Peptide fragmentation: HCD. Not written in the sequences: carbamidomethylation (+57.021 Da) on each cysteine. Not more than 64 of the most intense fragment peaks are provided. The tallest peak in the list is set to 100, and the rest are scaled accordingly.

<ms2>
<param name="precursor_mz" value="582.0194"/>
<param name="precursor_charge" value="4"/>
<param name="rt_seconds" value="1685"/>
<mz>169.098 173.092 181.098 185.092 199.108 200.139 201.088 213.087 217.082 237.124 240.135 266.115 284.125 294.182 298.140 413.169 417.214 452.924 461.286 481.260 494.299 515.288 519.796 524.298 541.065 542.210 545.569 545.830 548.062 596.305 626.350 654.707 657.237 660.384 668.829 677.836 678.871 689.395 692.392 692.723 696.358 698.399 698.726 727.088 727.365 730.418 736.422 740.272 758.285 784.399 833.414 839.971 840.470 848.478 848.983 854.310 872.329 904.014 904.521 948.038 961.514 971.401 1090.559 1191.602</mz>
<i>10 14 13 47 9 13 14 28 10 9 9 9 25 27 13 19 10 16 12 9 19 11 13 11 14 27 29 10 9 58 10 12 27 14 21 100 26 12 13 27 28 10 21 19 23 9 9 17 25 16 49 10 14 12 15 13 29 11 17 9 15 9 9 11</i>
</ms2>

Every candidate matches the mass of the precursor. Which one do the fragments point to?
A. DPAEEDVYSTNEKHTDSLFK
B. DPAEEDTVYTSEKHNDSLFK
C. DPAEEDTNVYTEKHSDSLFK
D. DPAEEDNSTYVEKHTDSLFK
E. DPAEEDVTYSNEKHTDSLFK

Option: C; peptide: DPAEEDTNVYTEKHSDSLFK. How many b and y ions does each candidate match? 7 for A, 9 for B, 21 for C, 7 for D and 7 for E.

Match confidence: 0.95
Peak identities:
  169.098 internal PA
  173.092 internal AE-CO
  185.092 a2
  201.088 internal AE
  213.087 b2
  217.082 internal DT
  266.115 b3-H2O
  284.125 b3
  294.182 y2
  298.140 internal PAE
  413.169 b4
  417.214 y7++
  481.260 y8++
  494.299 y4
  542.210 b5
  596.305 y10++
  657.237 b6
  668.829 y11-H2O++
  677.836 y11++
  696.358 y6
  727.365 y12++
  740.272 b7-H2O
  758.285 b7
  784.399 y13++
  833.414 y7
  872.329 b8
  961.514 y8
  971.401 b9
  1090.559 y9
  1191.602 y10